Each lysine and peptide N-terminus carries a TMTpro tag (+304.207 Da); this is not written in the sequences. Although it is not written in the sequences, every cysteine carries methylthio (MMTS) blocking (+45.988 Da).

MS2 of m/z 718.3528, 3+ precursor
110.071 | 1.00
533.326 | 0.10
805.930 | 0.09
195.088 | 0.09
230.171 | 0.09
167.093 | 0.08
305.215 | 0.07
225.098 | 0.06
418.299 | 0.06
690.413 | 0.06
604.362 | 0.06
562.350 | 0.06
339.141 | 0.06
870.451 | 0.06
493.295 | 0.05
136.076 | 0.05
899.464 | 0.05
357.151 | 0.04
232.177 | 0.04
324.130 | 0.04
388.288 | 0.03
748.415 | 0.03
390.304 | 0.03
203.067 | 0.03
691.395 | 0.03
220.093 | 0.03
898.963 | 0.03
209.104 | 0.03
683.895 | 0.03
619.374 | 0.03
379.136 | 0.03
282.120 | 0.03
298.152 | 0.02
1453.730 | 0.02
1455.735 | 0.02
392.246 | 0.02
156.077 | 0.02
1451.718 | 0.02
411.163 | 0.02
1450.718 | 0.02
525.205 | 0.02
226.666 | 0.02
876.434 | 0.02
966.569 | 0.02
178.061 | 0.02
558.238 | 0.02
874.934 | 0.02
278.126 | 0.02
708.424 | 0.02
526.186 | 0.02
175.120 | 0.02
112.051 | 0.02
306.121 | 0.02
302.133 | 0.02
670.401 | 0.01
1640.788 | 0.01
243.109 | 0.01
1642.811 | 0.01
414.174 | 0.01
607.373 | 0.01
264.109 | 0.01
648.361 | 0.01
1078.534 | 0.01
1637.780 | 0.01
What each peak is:
220.093 → y(2) +SN
357.151 → y(3) +H
414.174 → y(4) +G
418.299 → b(1) +I
533.326 → b(2) +D
604.362 → b(3) +A
691.395 → b(4) +S
562.350 → b(5)++ +K
619.374 → b(6)++ +N
683.895 → b(7)++ +E
748.415 → b(8)++ +E
805.930 → b(9)++ +D
870.451 → b(10)++ +E
898.963 → b(11)++ +G
203.067 → y(2)-NH3
339.141 → y(3)-H2O
525.205 → y(5)-H2O
526.186 → y(5)-NH3
390.304 → a(1)
167.093 → internal-GH-CO
195.088 → internal-GH
225.098 → internal-HS
264.109 → internal-GHS-H2O
282.120 → internal-GHS
306.121 → internal-EGH-H2O
324.130 → internal-EGH
411.163 → internal-EGHS
110.071 → immonium H
305.215 → intact tag
899.464 → b(11)++ isotope
Possible sequences:
  IDASKNEEDEGHSN [firm]
Mods: only the fixed ones
Formula: C76[13C]14H143N21[15N]4O35
Calculated monoisotopic mass: 2152.0530 Da
Share of listed intensity explained: 73%
Bond coverage: 12 of 13
Specificity: one end was not made by the enzyme
Residues the ladder does not order: S13-N14

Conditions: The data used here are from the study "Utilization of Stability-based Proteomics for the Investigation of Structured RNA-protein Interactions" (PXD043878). The analysed material came from Homo sapiens. Experimental condition: strain: LNCaP; material: nuclear lysate. Digestion enzyme: trypsin. Precursors were fragmented using HCD; instrument: Orbitrap Exploris 480.